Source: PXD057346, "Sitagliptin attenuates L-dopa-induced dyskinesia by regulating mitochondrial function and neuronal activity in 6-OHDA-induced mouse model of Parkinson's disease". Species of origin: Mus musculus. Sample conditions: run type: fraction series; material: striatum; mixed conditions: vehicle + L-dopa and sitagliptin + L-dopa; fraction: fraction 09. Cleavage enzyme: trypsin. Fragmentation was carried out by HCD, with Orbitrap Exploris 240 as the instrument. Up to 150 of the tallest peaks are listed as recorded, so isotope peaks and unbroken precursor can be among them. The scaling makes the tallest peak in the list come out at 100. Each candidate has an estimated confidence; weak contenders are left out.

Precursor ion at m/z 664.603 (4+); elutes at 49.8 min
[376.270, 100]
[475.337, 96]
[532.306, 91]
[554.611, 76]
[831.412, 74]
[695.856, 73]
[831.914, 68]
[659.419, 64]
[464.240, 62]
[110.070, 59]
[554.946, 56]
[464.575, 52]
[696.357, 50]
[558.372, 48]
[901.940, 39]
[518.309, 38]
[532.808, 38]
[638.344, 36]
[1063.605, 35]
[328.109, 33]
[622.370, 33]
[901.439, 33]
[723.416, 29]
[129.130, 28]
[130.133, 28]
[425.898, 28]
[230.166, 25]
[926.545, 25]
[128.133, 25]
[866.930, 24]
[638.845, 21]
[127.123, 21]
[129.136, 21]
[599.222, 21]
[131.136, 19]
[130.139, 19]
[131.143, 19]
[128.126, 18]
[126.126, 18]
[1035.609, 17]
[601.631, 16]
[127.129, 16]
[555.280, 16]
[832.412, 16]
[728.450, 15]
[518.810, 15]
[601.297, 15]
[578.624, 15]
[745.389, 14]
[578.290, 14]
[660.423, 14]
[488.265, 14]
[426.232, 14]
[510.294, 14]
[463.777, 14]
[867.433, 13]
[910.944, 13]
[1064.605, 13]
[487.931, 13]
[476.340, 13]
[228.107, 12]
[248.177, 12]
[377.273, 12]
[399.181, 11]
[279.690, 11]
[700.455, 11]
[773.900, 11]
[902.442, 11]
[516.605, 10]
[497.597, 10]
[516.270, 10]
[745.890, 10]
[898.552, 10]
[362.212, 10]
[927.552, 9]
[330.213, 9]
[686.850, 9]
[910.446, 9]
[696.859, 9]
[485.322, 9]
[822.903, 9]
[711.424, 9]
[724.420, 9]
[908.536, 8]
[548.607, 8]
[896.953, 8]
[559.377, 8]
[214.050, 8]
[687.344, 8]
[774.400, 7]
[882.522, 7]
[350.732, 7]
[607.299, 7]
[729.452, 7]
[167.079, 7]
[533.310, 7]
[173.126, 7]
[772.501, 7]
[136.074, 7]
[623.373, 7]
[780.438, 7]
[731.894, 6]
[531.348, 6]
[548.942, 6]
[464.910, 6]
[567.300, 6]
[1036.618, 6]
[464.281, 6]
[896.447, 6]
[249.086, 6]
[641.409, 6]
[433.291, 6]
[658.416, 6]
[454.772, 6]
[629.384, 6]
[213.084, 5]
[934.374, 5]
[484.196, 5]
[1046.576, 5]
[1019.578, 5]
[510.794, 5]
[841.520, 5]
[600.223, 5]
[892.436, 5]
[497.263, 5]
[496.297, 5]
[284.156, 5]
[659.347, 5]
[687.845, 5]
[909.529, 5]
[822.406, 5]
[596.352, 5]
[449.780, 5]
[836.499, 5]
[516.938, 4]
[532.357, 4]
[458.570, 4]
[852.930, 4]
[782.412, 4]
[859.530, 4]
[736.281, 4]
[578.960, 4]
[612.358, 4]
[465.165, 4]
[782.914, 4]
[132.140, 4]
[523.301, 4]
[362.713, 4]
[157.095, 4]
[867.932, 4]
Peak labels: 110.070 = Imm-H, 126.126 = reporter ion, 127.123 = reporter ion, 127.129 = reporter ion, 128.126 = reporter ion, 128.133 = reporter ion, 129.130 = reporter ion, 129.136 = reporter ion, 130.133 = reporter ion, 130.139 = reporter ion, 131.136 = reporter ion, 131.143 = reporter ion, 132.140 = reporter ion M+1, 157.095 = int VG, 213.084 = int PD, 230.166 = whole tag, 249.086 = int TM(ox), 284.156 = int SVP, 328.109 = int PDD, 330.213 = y4-CH4SO++, 362.212 = y4++, 362.713 = y4++ M+1, 376.270 = y1, 377.273 = y1 M+1, 425.898 = b10+++, 426.232 = b10+++ M+1, 454.772 = b7-H2O++, 463.777 = b7++, 464.240 = b11+++, 464.281 = b7++ M+1, 464.575 = b11+++ M+1, 464.910 = b11+++ M+2, 465.165 = int HPDD, 475.337 = y2, 476.340 = y2 M+1, 484.196 = int PDDVG, 497.263 = b12+++, 516.270 = b13+++, 516.605 = b13+++ M+1, 516.938 = b13+++ M+2, 523.301 = b8-H2O++, 532.306 = b8++, 532.808 = b8++ M+1, 533.310 = b8++ M+2, 554.611 = b14+++, 554.946 = b14+++ M+1, 555.280 = b14+++ M+2, 558.372 = y3-CH4SO, 559.377 = y3-CH4SO M+1, 578.290 = b15+++, 578.624 = b15+++ M+1, 578.960 = b15+++ M+2, 599.222 = int PDDVGD, 600.223 = int PDDVGD M+1, 607.299 = b16+++, 612.358 = b4-NH3, 622.370 = y3, 623.373 = y3 M+1, 629.384 = b4, 638.344 = b10++, 638.845 = b10++ M+1, 659.419 = y4-CH4SO, 660.423 = y4-CH4SO M+1, 686.850 = b11-H2O++, 695.856 = b11++, 696.357 = b11++ M+1, 696.859 = b11++ M+2, 700.455 = a5, 711.424 = b5-NH3, 723.416 = y4, 724.420 = y4 M+1, 728.450 = b5, 729.452 = b5 M+1, 745.389 = b12++, 745.890 = b12++ M+1, 772.501 = y5-CH4SO, 773.900 = b13++, 774.400 = b13++ M+1, 822.406 = b14-H2O++, 822.903 = b14-NH3++, 831.412 = b14++, 831.914 = b14++ M+1, 832.412 = b14++ M+2, 836.499 = y5, 859.530 = y6-CH4SO, 866.930 = b15++, 867.433 = b15++ M+1, 867.932 = b15++ M+2, 898.552 = a7, 901.439 = b16-H2O++, 901.940 = b16-H2O++ M+1, 902.442 = b16-H2O++ M+2, 908.536 = b7-H2O, 910.446 = b16++, 910.944 = b16++ M+1, 926.545 = b7, 927.552 = b7 M+1, 1035.609 = a8, 1036.618 = a8 M+1, 1046.576 = b8-NH3, 1063.605 = b8, 1064.605 = b8 M+1
Sequences that fit:
  (tmt)-GRVSVPTHPDDVGDASLTM(ox)VK(tmt) (confidence 99%)
Molecular formula: C108[13C]8H193N29[15N]2O37S | Calculated monoisotopic mass: 2654.4103 Da | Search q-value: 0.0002 | Taxon: Mus musculus | Residues whose order the peaks leave open: G1-S4, P6-T7, P9-D10